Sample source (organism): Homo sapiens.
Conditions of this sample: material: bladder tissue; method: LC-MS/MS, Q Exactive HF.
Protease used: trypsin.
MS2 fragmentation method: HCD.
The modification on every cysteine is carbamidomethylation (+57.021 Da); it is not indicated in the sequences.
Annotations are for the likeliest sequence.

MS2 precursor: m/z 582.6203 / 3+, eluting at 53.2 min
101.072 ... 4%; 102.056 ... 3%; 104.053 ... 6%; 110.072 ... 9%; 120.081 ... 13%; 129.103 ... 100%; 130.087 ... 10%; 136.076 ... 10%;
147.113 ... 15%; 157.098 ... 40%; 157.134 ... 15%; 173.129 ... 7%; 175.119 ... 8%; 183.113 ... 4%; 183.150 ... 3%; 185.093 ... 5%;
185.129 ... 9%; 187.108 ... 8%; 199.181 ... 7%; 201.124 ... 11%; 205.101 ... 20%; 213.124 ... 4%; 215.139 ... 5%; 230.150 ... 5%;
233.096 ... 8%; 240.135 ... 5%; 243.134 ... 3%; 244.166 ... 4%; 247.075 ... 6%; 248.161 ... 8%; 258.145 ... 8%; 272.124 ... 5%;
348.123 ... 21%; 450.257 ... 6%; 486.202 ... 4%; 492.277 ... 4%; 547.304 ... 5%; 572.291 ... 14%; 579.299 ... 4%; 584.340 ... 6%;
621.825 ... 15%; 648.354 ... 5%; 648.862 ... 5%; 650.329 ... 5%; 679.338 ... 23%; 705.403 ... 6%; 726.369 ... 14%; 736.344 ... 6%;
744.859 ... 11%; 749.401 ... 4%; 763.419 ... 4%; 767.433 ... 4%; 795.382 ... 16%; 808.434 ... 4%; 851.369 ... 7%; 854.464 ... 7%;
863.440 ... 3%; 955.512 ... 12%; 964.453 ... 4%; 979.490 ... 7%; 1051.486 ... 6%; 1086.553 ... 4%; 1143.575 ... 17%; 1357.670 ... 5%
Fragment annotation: immonium E = 102.056 | immonium M = 104.053 | immonium F = 120.081 | a2 = 129.103 | y1-NH3 = 130.087 | y1 = 147.113 | b2 = 157.098 | VT-CO internal = 173.129 | VT-H2O internal = 183.113 | VT internal = 201.124 | TM-CO internal = 205.101 | a3 = 230.150 | TM internal = 233.096 | b3-H2O = 240.135 | MD internal = 247.075 | y2 = 248.161 | b3 = 258.145 | DVG internal = 272.124 | TMD internal = 348.123 | y4 = 450.257 | b5-H2O = 486.202 | y10^2+ = 572.291 | y5 = 579.299 | y11^2+ = 621.825 | y12^2+ = 679.338 | y6 = 726.369 | y13-NH3^2+ = 736.344 | y13^2+ = 744.859 | y14^2+ = 795.382 | y7 = 854.464 | y8 = 955.512 | y9 = 1086.553 | y10 = 1143.575 | y12 = 1357.670
Proposed peptide: GVTMDVGMTKFETTTK
Estimated confidence: 99%
Chemical formula: C74H124N18O26S2
Calculated monoisotopic mass: 1744.8376 Da
Share of listed intensity explained: 72%
Bond coverage: 13 of 15
Order not shown by the fragments: G1-V2